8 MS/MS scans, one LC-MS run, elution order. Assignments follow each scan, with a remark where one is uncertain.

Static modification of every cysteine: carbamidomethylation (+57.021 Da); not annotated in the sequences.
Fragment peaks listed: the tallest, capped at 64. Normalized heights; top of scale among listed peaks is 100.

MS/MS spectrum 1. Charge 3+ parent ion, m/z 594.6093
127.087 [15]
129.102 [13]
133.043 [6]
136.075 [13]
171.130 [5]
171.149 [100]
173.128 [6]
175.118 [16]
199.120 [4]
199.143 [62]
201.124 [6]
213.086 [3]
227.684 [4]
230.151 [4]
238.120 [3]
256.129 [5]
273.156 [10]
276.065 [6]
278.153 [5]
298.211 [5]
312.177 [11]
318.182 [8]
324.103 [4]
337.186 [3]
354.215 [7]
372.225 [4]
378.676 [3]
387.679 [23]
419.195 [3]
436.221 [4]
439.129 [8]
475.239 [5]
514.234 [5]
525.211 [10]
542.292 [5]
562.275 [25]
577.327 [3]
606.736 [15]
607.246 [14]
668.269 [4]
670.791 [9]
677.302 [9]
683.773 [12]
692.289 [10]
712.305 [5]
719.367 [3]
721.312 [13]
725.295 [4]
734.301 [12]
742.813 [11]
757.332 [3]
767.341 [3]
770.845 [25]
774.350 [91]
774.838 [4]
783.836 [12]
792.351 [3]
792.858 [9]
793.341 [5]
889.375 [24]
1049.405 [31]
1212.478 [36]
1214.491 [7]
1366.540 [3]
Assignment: VVVTK(carb)YCDPDSYHR
Conf.: fairly high, 90%
Mods: carbamylation on K5
Monoisotopic mass: 1780.8203 Da
Precursor error: -8.0 ppm
Matched intensity: 76%
Bond coverage: 12 of 13
From protein: Splicing factor U2AF 65 kDa subunit (U2AF2, P26368)
Position in protein: 458-471
Order taken from the database: none
Peak identities:
127.087 [15] <n/a>
129.102 [13] <n/a>
133.043 [6] <immonium C(cam)>
136.075 [13] <immonium Y>
171.130 [5] <n/a>
171.149 [100] <a(2)>
173.128 [6] <int(VT-CO)>
175.118 [16] <y(1)>
199.120 [4] <n/a>
199.143 [62] <b(2)>
201.124 [6] <int(VT)>
213.086 [3] <int(DP)>
227.684 [4] <n/a>
230.151 [4] <n/a>
238.120 [3] <y(3)++>
256.129 [5] <n/a>
273.156 [10] <int(TK(carb))>
276.065 [6] <int(CD)>
278.153 [5] <n/a>
298.211 [5] <b(3)>
312.177 [11] <y(2)>
318.182 [8] <n/a>
324.103 [4] <int(YC)>
337.186 [3] <n/a>
354.215 [7] <int(VTK(carb)-H2O)>
372.225 [4] <int(VTK(carb))>
378.676 [3] <y(6)-H2O++>
387.679 [23] <y(6)++>
419.195 [3] <n/a>
436.221 [4] <n/a>
439.129 [8] <int(YCD)>
475.239 [5] <y(3)>
514.234 [5] <n/a>
525.211 [10] <y(8)++>
542.292 [5] <n/a>
562.275 [25] <y(4)>
577.327 [3] <n/a>
606.736 [15] <y(9)++>
607.246 [14] <n/a>
668.269 [4] <n/a>
670.791 [9] <n/a>
677.302 [9] <y(5)>
683.773 [12] <y(10)-NH3++>
692.289 [10] <y(10)++>
712.305 [5] <n/a>
719.367 [3] <n/a>
721.312 [13] <n/a>
725.295 [4] <n/a>
734.301 [12] <y(11)-NH3++>
742.813 [11] <y(11)++>
757.332 [3] <y(6)-NH3>
767.341 [3] <n/a>
770.845 [25] <n/a>
774.350 [91] <y(6)>
774.838 [4] <n/a>
783.836 [12] <y(12)-NH3++>
792.351 [3] <y(12)++>
792.858 [9] <n/a>
793.341 [5] <n/a>
889.375 [24] <y(7)>
1049.405 [31] <y(8)>
1212.478 [36] <y(9)>
1214.491 [7] <n/a>
1366.540 [3] <y(10)-NH3>

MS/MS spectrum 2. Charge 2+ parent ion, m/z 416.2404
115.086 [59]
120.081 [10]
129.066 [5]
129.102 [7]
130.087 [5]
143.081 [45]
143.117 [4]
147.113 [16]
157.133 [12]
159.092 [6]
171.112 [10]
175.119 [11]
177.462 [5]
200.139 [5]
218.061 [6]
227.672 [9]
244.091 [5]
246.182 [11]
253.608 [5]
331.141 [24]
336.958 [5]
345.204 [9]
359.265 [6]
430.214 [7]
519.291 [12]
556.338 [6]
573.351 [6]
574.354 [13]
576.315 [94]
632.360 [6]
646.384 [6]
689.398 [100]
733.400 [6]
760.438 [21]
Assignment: AALGCLVK
Conf.: high, 99%
Mods: only the fixed ones
Monoisotopic mass: 830.4684 Da
Precursor error: -2.6 ppm
Matched intensity: 78%
Bond coverage: 7 of 7
Order taken from the database: none
Peak identities:
115.086 [59] <a(2)>
120.081 [10] <n/a>
129.066 [5] <n/a>
129.102 [7] <y(1)-H2O>
130.087 [5] <y(1)-NH3>
143.081 [45] <b(2)>
143.117 [4] <int(LG-CO)>
147.113 [16] <y(1)>
157.133 [12] <n/a>
159.092 [6] <n/a>
171.112 [10] <int(LG)>
175.119 [11] <n/a>
177.462 [5] <n/a>
200.139 [5] <n/a>
218.061 [6] <int(GC)>
227.672 [9] <n/a>
244.091 [5] <n/a>
246.182 [11] <y(2)>
253.608 [5] <n/a>
331.141 [24] <int(LGC)>
336.958 [5] <n/a>
345.204 [9] <y(6)++>
359.265 [6] <y(3)>
430.214 [7] <int(GCLV)>
519.291 [12] <y(4)>
556.338 [6] <n/a>
573.351 [6] <n/a>
574.354 [13] <n/a>
576.315 [94] <y(5)>
632.360 [6] <n/a>
646.384 [6] <n/a>
689.398 [100] <y(6)>
733.400 [6] <n/a>
760.438 [21] <y(7)>

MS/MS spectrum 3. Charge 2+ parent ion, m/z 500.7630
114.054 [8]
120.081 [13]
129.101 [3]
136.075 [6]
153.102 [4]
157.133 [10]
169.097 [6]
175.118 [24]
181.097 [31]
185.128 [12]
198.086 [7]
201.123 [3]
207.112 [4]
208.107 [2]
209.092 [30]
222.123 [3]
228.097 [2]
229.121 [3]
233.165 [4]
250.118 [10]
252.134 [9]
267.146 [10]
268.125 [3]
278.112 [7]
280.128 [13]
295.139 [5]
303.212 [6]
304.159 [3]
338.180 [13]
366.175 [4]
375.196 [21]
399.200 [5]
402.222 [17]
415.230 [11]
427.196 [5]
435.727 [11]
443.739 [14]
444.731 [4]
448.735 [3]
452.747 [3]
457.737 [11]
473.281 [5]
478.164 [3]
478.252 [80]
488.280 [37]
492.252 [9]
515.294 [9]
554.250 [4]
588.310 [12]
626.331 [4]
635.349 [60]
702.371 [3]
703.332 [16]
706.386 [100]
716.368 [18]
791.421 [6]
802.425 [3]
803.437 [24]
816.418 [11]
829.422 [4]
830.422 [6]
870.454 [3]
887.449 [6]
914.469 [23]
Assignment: NT(-h2o)PAFLAER
Conf.: fairly high, 85%
Mods: dehydration on T2
Monoisotopic mass: 999.5138 Da
Precursor error: -2.3 ppm
Matched intensity: 56%
Bond coverage: 8 of 8
From protein: Annexin A3 (ANXA3, P12429)
Position in protein: 249-257
Order taken from the database: none
Peak identities:
114.054 [8] <n/a>
120.081 [13] <immonium F>
129.101 [3] <n/a>
136.075 [6] <n/a>
153.102 [4] <int(T(-h2o)P-CO)>
157.133 [10] <int(LA-CO)>
169.097 [6] <int(PA)>
175.118 [24] <y(1)>
181.097 [31] <int(T(-h2o)P)>
185.128 [12] <int(LA)>
198.086 [7] <b(2)>
201.123 [3] <n/a>
207.112 [4] <n/a>
208.107 [2] <n/a>
209.092 [30] <n/a>
222.123 [3] <n/a>
228.097 [2] <n/a>
229.121 [3] <n/a>
233.165 [4] <n/a>
250.118 [10] <n/a>
252.134 [9] <int(T(-h2o)PA)>
267.146 [10] <a(3)>
268.125 [3] <n/a>
278.112 [7] <b(3)-NH3>
280.128 [13] <n/a>
295.139 [5] <b(3)>
303.212 [6] <n/a>
304.159 [3] <y(2)>
338.180 [13] <a(4)>
366.175 [4] <b(4)>
375.196 [21] <y(3)>
399.200 [5] <int(T(-h2o)PAF)>
402.222 [17] <y(7)++>
415.230 [11] <n/a>
427.196 [5] <n/a>
435.727 [11] <n/a>
443.739 [14] <y(8)++>
444.731 [4] <n/a>
448.735 [3] <n/a>
452.747 [3] <n/a>
457.737 [11] <n/a>
473.281 [5] <n/a>
478.164 [3] <n/a>
478.252 [80] <n/a>
488.280 [37] <y(4)>
492.252 [9] <precursor-NH3++>
515.294 [9] <n/a>
554.250 [4] <n/a>
588.310 [12] <n/a>
626.331 [4] <b(6)>
635.349 [60] <y(5)>
702.371 [3] <n/a>
703.332 [16] <n/a>
706.386 [100] <y(6)>
716.368 [18] <n/a>
791.421 [6] <n/a>
802.425 [3] <n/a>
803.437 [24] <y(7)>
816.418 [11] <n/a>
829.422 [4] <n/a>
830.422 [6] <n/a>
870.454 [3] <n/a>
887.449 [6] <n/a>
914.469 [23] <n/a>

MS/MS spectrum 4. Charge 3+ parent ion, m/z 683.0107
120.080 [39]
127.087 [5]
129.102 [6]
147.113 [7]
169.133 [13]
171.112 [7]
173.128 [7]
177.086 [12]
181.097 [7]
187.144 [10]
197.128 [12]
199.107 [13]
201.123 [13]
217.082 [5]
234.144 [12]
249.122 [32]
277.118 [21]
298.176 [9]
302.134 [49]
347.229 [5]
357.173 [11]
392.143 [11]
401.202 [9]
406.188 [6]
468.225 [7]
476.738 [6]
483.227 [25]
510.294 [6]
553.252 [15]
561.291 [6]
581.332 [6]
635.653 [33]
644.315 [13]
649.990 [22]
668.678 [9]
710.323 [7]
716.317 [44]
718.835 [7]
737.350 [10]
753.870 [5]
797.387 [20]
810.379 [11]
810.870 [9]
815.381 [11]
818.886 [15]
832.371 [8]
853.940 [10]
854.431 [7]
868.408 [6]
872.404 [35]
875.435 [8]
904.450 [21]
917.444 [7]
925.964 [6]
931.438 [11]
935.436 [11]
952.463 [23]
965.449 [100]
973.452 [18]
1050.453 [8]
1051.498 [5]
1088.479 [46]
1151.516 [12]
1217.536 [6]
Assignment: VPTISINK(carb)TDGCHAYLSK
Conf.: fairly high, 85%
Mods: carbamylation on K8
Monoisotopic mass: 2046.0204 Da
Precursor error: -5.0 ppm
Matched intensity: 21%
Bond coverage: 13 of 17
From protein: Adenylyl cyclase-associated protein 1 (CAP1, Q01518)
Position in protein: 405-422
Order taken from the database: S5-I6, N7-K8, G11-H13
Peak identities:
120.080 [39] <n/a>
127.087 [5] <n/a>
129.102 [6] <y(1)-H2O>
147.113 [7] <y(1)>
169.133 [13] <a(2)>
171.112 [7] <n/a>
173.128 [7] <n/a>
177.086 [12] <n/a>
181.097 [7] <n/a>
187.144 [10] <n/a>
197.128 [12] <b(2)>
199.107 [13] <n/a>
201.123 [13] <n/a>
217.082 [5] <n/a>
234.144 [12] <y(2)>
249.122 [32] <n/a>
277.118 [21] <n/a>
298.176 [9] <b(3)>
302.134 [49] <n/a>
347.229 [5] <y(3)>
357.173 [11] <n/a>
392.143 [11] <n/a>
401.202 [9] <n/a>
406.188 [6] <n/a>
468.225 [7] <y(8)++>
476.738 [6] <n/a>
483.227 [25] <n/a>
510.294 [6] <y(4)>
553.252 [15] <n/a>
561.291 [6] <n/a>
581.332 [6] <y(5)>
635.653 [33] <n/a>
644.315 [13] <n/a>
649.990 [22] <y(17)+++>
668.678 [9] <n/a>
710.323 [7] <y(12)-NH3++>
716.317 [44] <n/a>
718.835 [7] <y(12)++>
737.350 [10] <n/a>
753.870 [5] <n/a>
797.387 [20] <n/a>
810.379 [11] <y(14)-NH3++>
810.870 [9] <n/a>
815.381 [11] <n/a>
818.886 [15] <y(14)++>
832.371 [8] <n/a>
853.940 [10] <n/a>
854.431 [7] <n/a>
868.408 [6] <n/a>
872.404 [35] <n/a>
875.435 [8] <y(15)++>
904.450 [21] <n/a>
917.444 [7] <y(8)-H2O>
925.964 [6] <y(16)++>
931.438 [11] <n/a>
935.436 [11] <y(8)>
952.463 [23] <n/a>
965.449 [100] <n/a>
973.452 [18] <n/a>
1050.453 [8] <y(9)>
1051.498 [5] <n/a>
1088.479 [46] <n/a>
1151.516 [12] <y(10)>
1217.536 [6] <n/a>

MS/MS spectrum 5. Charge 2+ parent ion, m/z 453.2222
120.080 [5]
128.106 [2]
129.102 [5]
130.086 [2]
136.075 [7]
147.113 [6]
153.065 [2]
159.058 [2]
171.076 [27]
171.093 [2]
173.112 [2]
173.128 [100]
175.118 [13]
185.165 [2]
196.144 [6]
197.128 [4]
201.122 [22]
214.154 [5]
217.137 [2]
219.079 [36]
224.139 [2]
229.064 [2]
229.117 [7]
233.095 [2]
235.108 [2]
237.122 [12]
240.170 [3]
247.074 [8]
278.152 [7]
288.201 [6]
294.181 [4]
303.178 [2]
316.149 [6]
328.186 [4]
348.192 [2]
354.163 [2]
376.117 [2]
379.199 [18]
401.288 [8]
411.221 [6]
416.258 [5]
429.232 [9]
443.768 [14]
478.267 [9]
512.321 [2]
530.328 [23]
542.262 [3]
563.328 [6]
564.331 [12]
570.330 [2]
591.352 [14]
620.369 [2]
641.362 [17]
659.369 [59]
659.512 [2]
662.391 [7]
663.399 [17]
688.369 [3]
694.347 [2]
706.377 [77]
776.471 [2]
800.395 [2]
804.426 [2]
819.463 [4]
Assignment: DMEELLR
Conf.: high, 98%
Mods: none
Monoisotopic mass: 904.4324 Da
Precursor error: -2.8 ppm
Matched intensity: 27%
Bond coverage: 5 of 6
From protein: Proline-serine-threonine phosphatase-interacting protein 1 (PSTPIP1, O43586)
Position in protein: 38-44
Order taken from the database: D1-M2
Peak identities:
120.080 [5] <n/a>
128.106 [2] <n/a>
129.102 [5] <n/a>
130.086 [2] <n/a>
136.075 [7] <n/a>
147.113 [6] <n/a>
153.065 [2] <n/a>
159.058 [2] <n/a>
171.076 [27] <n/a>
171.093 [2] <n/a>
173.112 [2] <n/a>
173.128 [100] <n/a>
175.118 [13] <y(1)>
185.165 [2] <n/a>
196.144 [6] <n/a>
197.128 [4] <n/a>
201.122 [22] <n/a>
214.154 [5] <n/a>
217.137 [2] <n/a>
219.079 [36] <a(2)>
224.139 [2] <n/a>
229.064 [2] <b(2)-H2O>
229.117 [7] <n/a>
233.095 [2] <n/a>
235.108 [2] <n/a>
237.122 [12] <n/a>
240.170 [3] <n/a>
247.074 [8] <b(2)>
278.152 [7] <n/a>
288.201 [6] <y(2)>
294.181 [4] <n/a>
303.178 [2] <n/a>
316.149 [6] <n/a>
328.186 [4] <n/a>
348.192 [2] <n/a>
354.163 [2] <n/a>
376.117 [2] <b(3)>
379.199 [18] <n/a>
401.288 [8] <y(3)>
411.221 [6] <n/a>
416.258 [5] <n/a>
429.232 [9] <n/a>
443.768 [14] <n/a>
478.267 [9] <n/a>
512.321 [2] <y(4)-H2O>
530.328 [23] <y(4)>
542.262 [3] <n/a>
563.328 [6] <n/a>
564.331 [12] <n/a>
570.330 [2] <n/a>
591.352 [14] <n/a>
620.369 [2] <n/a>
641.362 [17] <y(5)-H2O>
659.369 [59] <y(5)>
659.512 [2] <n/a>
662.391 [7] <n/a>
663.399 [17] <n/a>
688.369 [3] <n/a>
694.347 [2] <n/a>
706.377 [77] <n/a>
776.471 [2] <n/a>
800.395 [2] <n/a>
804.426 [2] <n/a>
819.463 [4] <n/a>

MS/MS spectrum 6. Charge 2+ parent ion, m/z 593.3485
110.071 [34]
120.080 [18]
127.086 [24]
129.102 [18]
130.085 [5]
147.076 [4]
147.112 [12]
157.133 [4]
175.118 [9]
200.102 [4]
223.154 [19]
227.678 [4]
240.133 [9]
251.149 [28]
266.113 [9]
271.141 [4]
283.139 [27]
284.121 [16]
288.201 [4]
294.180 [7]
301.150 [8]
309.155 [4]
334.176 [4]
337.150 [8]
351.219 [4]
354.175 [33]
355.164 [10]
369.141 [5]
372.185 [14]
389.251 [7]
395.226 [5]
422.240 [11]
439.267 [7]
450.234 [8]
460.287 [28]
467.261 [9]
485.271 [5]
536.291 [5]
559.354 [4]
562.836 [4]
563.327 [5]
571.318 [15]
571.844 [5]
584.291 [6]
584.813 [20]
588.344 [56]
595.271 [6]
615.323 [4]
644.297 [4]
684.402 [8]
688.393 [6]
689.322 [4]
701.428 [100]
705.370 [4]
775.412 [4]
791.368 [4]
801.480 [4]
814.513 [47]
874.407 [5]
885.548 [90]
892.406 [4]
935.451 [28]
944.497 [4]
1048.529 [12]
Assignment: EK(carb)AILQATLR
Conf.: fairly high, 85%
Mods: carbamylation on K2
Monoisotopic mass: 1184.6877 Da
Precursor error: -4.4 ppm
Matched intensity: 56%
Bond coverage: 8 of 9
From protein: Aminoacyl tRNA synthase complex-interacting multifunctional protein 1 (AIMP1, Q12904)
Position in protein: 34-43
Order taken from the database: E1-K2
Peak identities:
110.071 [34] <n/a>
120.080 [18] <n/a>
127.086 [24] <n/a>
129.102 [18] <n/a>
130.085 [5] <n/a>
147.076 [4] <n/a>
147.112 [12] <n/a>
157.133 [4] <n/a>
175.118 [9] <y(1)>
200.102 [4] <int(QA)>
223.154 [19] <n/a>
227.678 [4] <n/a>
240.133 [9] <n/a>
251.149 [28] <n/a>
266.113 [9] <n/a>
271.141 [4] <n/a>
283.139 [27] <b(2)-H2O>
284.121 [16] <b(2)-NH3>
288.201 [4] <y(2)>
294.180 [7] <n/a>
301.150 [8] <b(2)>
309.155 [4] <n/a>
334.176 [4] <n/a>
337.150 [8] <n/a>
351.219 [4] <y(6)++>
354.175 [33] <b(3)-H2O>
355.164 [10] <b(3)-NH3>
369.141 [5] <n/a>
372.185 [14] <b(3)>
389.251 [7] <y(3)>
395.226 [5] <n/a>
422.240 [11] <n/a>
439.267 [7] <n/a>
450.234 [8] <n/a>
460.287 [28] <y(4)>
467.261 [9] <b(4)-H2O>
485.271 [5] <b(4)>
536.291 [5] <n/a>
559.354 [4] <n/a>
562.836 [4] <n/a>
563.327 [5] <n/a>
571.318 [15] <y(5)-NH3>
571.844 [5] <n/a>
584.291 [6] <n/a>
584.813 [20] <n/a>
588.344 [56] <y(5)>
595.271 [6] <n/a>
615.323 [4] <n/a>
644.297 [4] <n/a>
684.402 [8] <y(6)-NH3>
688.393 [6] <n/a>
689.322 [4] <n/a>
701.428 [100] <y(6)>
705.370 [4] <n/a>
775.412 [4] <n/a>
791.368 [4] <n/a>
801.480 [4] <n/a>
814.513 [47] <y(7)>
874.407 [5] <n/a>
885.548 [90] <y(8)>
892.406 [4] <n/a>
935.451 [28] <n/a>
944.497 [4] <n/a>
1048.529 [12] <n/a>

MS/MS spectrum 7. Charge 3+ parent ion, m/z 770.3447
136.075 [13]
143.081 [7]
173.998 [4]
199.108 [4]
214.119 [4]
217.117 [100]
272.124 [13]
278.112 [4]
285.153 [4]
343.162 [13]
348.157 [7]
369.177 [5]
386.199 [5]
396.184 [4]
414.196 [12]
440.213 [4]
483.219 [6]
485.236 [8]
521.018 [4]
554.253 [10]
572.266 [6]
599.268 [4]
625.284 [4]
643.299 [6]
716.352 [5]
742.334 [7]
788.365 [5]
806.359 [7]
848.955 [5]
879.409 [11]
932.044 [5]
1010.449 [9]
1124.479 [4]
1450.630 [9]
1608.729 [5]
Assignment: AAEAAASAYYNPGNPHNVYMPT
Conf.: fairly high, 90%
Mods: none
Monoisotopic mass: 2308.0219 Da
Precursor error: -4.2 ppm
Matched intensity: 76%
Bond coverage: 10 of 21
From protein: WW domain-binding protein 2 (WBP2, Q969T9)
Position in protein: 223-244
Order taken from the database: Y10-Y19, P21-T22
Peak identities:
136.075 [13] <immonium Y>
143.081 [7] <b(2)>
173.998 [4] <n/a>
199.108 [4] <y(2)-H2O>
214.119 [4] <int(NV)>
217.117 [100] <y(2)>
272.124 [13] <b(3)>
278.112 [4] <int(YN)>
285.153 [4] <n/a>
343.162 [13] <b(4)>
348.157 [7] <y(3)>
369.177 [5] <n/a>
386.199 [5] <n/a>
396.184 [4] <b(5)-H2O>
414.196 [12] <b(5)>
440.213 [4] <n/a>
483.219 [6] <n/a>
485.236 [8] <b(6)>
521.018 [4] <n/a>
554.253 [10] <b(7)-H2O>
572.266 [6] <b(7)>
599.268 [4] <n/a>
625.284 [4] <b(8)-H2O>
643.299 [6] <b(8)>
716.352 [5] <n/a>
742.334 [7] <int(PHNVYM)>
788.365 [5] <b(9)-H2O>
806.359 [7] <b(9)>
848.955 [5] <n/a>
879.409 [11] <n/a>
932.044 [5] <n/a>
1010.449 [9] <y(19)-H2O++>
1124.479 [4] <n/a>
1450.630 [9] <n/a>
1608.729 [5] <n/a>

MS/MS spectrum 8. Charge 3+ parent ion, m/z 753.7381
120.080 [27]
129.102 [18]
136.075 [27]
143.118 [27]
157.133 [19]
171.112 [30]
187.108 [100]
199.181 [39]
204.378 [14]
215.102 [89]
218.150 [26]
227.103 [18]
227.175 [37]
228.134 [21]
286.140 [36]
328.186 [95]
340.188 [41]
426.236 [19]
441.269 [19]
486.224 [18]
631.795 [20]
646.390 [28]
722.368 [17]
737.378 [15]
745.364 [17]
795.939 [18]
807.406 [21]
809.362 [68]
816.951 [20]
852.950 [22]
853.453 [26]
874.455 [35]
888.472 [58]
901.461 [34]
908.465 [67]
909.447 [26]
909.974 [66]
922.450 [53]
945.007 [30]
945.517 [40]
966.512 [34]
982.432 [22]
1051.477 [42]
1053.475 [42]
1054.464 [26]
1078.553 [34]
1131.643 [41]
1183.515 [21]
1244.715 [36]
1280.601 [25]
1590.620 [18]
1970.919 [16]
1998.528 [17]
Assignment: DVIIADCGK(carb)IEVEKPFAIAK
Conf.: low, 40%
Peak identities:
120.080 [27] <immonium F>
129.102 [18] <y(1)-H2O>
136.075 [27] <n/a>
143.118 [27] <n/a>
157.133 [19] <n/a>
171.112 [30] <n/a>
187.108 [100] <a(2)>
199.181 [39] <n/a>
204.378 [14] <n/a>
215.102 [89] <b(2)>
218.150 [26] <y(2)>
227.103 [18] <n/a>
227.175 [37] <n/a>
228.134 [21] <n/a>
286.140 [36] <n/a>
328.186 [95] <b(3)>
340.188 [41] <n/a>
426.236 [19] <n/a>
441.269 [19] <b(4)>
486.224 [18] <n/a>
631.795 [20] <n/a>
646.390 [28] <y(6)>
722.368 [17] <n/a>
737.378 [15] <n/a>
745.364 [17] <n/a>
795.939 [18] <n/a>
807.406 [21] <b(14)++>
809.362 [68] <n/a>
816.951 [20] <y(14)++>
852.950 [22] <n/a>
853.453 [26] <n/a>
874.455 [35] <y(15)++>
888.472 [58] <n/a>
901.461 [34] <y(16)-NH3++>
908.465 [67] <n/a>
909.447 [26] <n/a>
909.974 [66] <y(16)++>
922.450 [53] <n/a>
945.007 [30] <n/a>
945.517 [40] <n/a>
966.512 [34] <y(17)++>
982.432 [22] <n/a>
1051.477 [42] <n/a>
1053.475 [42] <n/a>
1054.464 [26] <n/a>
1078.553 [34] <n/a>
1131.643 [41] <y(10)>
1183.515 [21] <n/a>
1244.715 [36] <y(11)>
1280.601 [25] <n/a>
1590.620 [18] <n/a>
1970.919 [16] <n/a>
1998.528 [17] <n/a>

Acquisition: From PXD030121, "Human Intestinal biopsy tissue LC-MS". The sample comes from Homo sapiens. Proteomic analysis of colon biopsy tissue from ulcerative colitis patients, comparing responders and non-responders to infliximab, and severe versus mild disease without infliximab history. The aim is to identify candidate drug targets and predictors of non-response to infliximab. The sample: material: colon biopsy tissue; clinical group: severe ulcerative colitis; treatment: none (no infliximab history). enzyme=trypsin. Peptides were fragmented with HCD and the spectra were recorded on Orbitrap Exploris 480.